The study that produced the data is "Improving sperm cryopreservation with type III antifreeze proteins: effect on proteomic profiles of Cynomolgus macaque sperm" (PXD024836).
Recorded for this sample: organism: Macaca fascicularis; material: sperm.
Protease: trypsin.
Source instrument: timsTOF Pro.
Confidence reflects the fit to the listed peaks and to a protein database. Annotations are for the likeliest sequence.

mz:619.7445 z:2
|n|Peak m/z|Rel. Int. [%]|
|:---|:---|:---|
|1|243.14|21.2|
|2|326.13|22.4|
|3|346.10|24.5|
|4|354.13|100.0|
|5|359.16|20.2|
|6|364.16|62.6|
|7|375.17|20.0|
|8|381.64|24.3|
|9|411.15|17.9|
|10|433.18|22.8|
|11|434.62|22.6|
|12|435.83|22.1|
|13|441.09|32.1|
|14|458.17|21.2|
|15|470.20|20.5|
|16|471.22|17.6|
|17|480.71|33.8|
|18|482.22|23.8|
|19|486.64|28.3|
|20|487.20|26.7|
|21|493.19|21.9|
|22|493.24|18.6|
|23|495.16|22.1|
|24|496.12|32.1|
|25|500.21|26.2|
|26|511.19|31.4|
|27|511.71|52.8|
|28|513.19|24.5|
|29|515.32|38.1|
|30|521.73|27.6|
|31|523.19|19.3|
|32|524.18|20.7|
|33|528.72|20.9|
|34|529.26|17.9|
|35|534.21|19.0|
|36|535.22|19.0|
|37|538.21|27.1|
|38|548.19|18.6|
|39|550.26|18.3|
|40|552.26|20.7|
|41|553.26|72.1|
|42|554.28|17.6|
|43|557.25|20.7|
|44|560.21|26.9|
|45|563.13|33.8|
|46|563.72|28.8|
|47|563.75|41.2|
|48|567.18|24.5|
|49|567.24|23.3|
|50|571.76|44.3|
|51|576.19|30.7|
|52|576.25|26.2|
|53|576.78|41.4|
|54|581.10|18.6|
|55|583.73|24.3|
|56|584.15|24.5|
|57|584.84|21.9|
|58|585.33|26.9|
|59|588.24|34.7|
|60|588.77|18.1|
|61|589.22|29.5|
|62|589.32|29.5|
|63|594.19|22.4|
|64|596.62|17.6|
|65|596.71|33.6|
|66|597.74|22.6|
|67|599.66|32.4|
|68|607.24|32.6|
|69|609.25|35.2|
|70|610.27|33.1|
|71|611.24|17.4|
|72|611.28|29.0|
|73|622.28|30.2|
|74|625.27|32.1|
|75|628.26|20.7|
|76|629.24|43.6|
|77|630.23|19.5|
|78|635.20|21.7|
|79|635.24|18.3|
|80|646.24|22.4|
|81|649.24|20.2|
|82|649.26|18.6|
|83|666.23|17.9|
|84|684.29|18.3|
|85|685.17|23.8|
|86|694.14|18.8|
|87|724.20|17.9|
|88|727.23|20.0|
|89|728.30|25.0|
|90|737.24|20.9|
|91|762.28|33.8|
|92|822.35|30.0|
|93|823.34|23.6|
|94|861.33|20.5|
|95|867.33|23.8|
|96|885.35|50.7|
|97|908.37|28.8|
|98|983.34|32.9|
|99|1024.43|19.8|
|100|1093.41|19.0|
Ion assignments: 364.16 -> y3, 511.19 -> y4, 610.27 -> y5, 885.35 -> y7, 511.71 -> y8^2, 354.13 -> b3, 411.15 -> b4, 629.24 -> b5, 728.30 -> b6, 493.19 -> y4-H2O, 611.24 -> precursor-NH3^2
Putative peptide: SEHGW(diox)VM(ox)C(cam)GK, probability 0.90
PTMs: dioxidation on W5, oxidation on M7 and carbamidomethylation on C8
Chemical formula: C50H75N15O18S2
Monoisotopic mass: 1237.4856 Da
Mass error: -9.0 ppm
Stretches of unproven order: S1-E2, C8-K10